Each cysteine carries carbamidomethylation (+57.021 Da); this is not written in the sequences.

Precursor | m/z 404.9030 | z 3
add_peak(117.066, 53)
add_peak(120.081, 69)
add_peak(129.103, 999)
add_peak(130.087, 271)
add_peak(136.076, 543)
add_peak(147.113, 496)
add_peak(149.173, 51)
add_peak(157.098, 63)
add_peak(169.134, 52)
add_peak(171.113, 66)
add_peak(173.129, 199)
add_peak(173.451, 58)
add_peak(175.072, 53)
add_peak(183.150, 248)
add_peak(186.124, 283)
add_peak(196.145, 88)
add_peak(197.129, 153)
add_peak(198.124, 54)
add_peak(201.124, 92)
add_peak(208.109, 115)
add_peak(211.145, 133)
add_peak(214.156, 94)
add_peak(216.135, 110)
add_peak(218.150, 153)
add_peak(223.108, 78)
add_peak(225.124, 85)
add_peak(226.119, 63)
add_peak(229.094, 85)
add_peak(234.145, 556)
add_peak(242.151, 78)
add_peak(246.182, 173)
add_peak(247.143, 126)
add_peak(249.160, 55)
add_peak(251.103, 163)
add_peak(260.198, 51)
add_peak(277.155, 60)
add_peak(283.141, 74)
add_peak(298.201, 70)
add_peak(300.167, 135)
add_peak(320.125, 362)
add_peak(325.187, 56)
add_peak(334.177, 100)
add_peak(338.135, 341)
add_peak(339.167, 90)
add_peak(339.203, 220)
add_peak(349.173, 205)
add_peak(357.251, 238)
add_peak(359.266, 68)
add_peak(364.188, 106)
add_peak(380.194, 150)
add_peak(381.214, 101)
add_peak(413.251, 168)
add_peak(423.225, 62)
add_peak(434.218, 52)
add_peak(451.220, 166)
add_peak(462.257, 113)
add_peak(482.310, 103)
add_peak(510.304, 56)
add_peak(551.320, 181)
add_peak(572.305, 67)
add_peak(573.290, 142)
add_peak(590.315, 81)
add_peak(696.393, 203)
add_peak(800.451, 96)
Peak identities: 147.113 y1, 234.145 y2, 349.173 y3, 462.257 y4, 590.315 y5, 800.451 y7, 171.113 b2, 413.251 b4, 510.304 b5, 129.103 y1-18, 130.087 y1-17, 216.135 y2-18, 572.305 y5-18, 573.290 y5-17, 198.124 b4-18^2+, 247.143 b5-17^2+, 482.310 a5, 300.167 internal GKN, 325.187 internal NPL, 339.203 internal PLQ
Sequence: IGKNPLQIDSK
Posterior probability: 99%
Calculated monoisotopic mass: 1211.6874 Da
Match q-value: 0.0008
Neutral mass: 1211.687 Da

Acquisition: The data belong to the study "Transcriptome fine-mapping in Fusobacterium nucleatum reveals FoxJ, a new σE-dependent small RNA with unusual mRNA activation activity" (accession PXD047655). The specimen is from Fusobacterium nucleatum subsp. nucleatum ATCC 23726. Recorded for this sample: strain: ATCC 23726; material: cells; genome: NZ_CP028109.1. Proteolysis was carried out with trypsin. Which instrument and fragmentation? Orbitrap Fusion and HCD.